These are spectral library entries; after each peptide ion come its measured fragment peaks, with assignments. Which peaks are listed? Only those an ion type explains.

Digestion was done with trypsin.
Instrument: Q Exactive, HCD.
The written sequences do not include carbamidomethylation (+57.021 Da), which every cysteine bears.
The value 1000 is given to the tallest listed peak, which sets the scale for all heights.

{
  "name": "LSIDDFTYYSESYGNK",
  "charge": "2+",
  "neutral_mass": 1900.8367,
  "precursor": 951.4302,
  "ions": [[947.411, 1000, "y8"], [1211.524, 949, "y10"], [1110.473, 858, "y9"], [784.349, 833, "y7"], [201.124, 722, "b2"], [568.274, 519, "y5"], [173.129, 509, "a2"], [1588.650, 496, "y13"], [318.178, 420, "y3"], [1358.593, 420, "y11"], [344.146, 306, "internal IDD"], [481.243, 288, "y4"], [1473.617, 273, "y12"], [296.196, 262, "b3-H2O"], [431.177, 250, "internal SIDD"], [120.081, 244, "F immonium"], [129.102, 219, "y1-H2O"], [316.151, 216, "internal SID"], [136.076, 214, "Y immonium"], [697.319, 213, "y6"], [183.113, 207, "b2-H2O"], [429.235, 170, "b4"], [378.129, 169, "internal DDF"], [544.260, 145, "b5"], [147.113, 129, "y1"], [261.156, 113, "y2"], [229.118, 113, "internal ID"], [479.177, 54, "internal DDFT"], [1570.628, 53, "y13-H2O"], [526.253, 52, "b5-H2O"], [491.216, 49, "internal IDDF"], [774.367, 49, "b7-H2O"], [130.087, 47, "y1-NH3"], [1193.517, 47, "y10-H2O"]]
}
Conf.: 99%

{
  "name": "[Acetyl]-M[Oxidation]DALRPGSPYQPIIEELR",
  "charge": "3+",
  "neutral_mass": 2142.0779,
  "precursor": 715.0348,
  "ions": [[869.513, 1000, "y7"], [190.053, 319, "b1"], [136.076, 317, "Y immonium"], [886.409, 246, "b8"], [659.377, 191, "y5"], [977.533, 188, "y17^2+"], [101.071, 176, "Q immonium"], [490.285, 168, "y8-H2O^2+"], [645.302, 166, "b5"], [175.119, 157, "y1"], [288.203, 136, "y2"], [305.081, 116, "b2"], [435.263, 115, "y7^2+"], [1143.618, 109, "y9-NH3"], [772.452, 108, "y6"], [102.056, 107, "E immonium"], [389.186, 103, "internal PYQ"]]
}
Conf.: 99%